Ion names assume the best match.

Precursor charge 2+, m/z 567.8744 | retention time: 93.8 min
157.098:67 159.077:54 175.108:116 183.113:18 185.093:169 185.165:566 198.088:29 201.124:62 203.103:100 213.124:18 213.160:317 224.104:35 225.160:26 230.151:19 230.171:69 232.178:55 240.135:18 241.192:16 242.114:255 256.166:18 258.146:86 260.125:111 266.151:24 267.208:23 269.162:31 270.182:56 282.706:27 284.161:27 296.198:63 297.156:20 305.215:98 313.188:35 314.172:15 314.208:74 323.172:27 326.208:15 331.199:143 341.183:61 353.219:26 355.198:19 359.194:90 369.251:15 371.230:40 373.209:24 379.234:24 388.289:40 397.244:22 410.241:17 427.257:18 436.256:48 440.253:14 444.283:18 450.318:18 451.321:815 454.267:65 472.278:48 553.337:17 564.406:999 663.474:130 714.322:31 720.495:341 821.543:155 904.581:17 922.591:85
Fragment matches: 451.321: y1 +K[TMTpro]; 564.406: y2 +L; 663.474: y3 +V; 720.495: y4 +G; 821.543: y5 +T; 922.591: y6 +T; 213.160: b2 +LV; 314.208: b3 +T; 472.278: b5 +TG; 904.581: y6-H2O; 296.198: b3-H2O; 397.244: b4-H2O; 454.267: b5-H2O; 553.337: b6-H2O; 185.165: a2; 444.283: a5; 157.098: int(GV); 159.077: int(TG); 175.108: int(TT-CO); 183.113: int(VT-H2O); 185.093: int(TT-H2O); 201.124: int(VT); 203.103: int(TT); 240.135: int(TGV-H2O); 242.114: int(TTG-H2O); 258.146: int(TGV); 260.125: int(TTG); 270.182: int(GVL); 359.194: int(VTTG); 371.230: int(TGVL); 305.215: whole tag
Sequences that fit:
1) LVTTGVLK[TMTpro] (confident)
Mods: a TMTpro tag on K8
Molecular formula: C46[13C]7H96N10[15N]2O14
Monoisotopic mass: 1133.7345 Da
Error: -0.2 ppm
Intensity explained: 83%
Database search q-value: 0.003
Stretches of unproven order: L1-V2

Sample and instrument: Organism(s): Mus musculus. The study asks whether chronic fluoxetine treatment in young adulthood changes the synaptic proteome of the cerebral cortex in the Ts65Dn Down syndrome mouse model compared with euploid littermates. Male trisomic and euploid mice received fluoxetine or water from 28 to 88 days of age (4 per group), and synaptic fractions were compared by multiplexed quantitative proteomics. The sample: strain: Ts65Dn x B6C3F1 offspring; material: cerebral cortex synaptic fraction; extract: Triton-insoluble synaptic fraction. The peptides result from digestion with trypsin. The mass spectrometer was Orbitrap Fusion.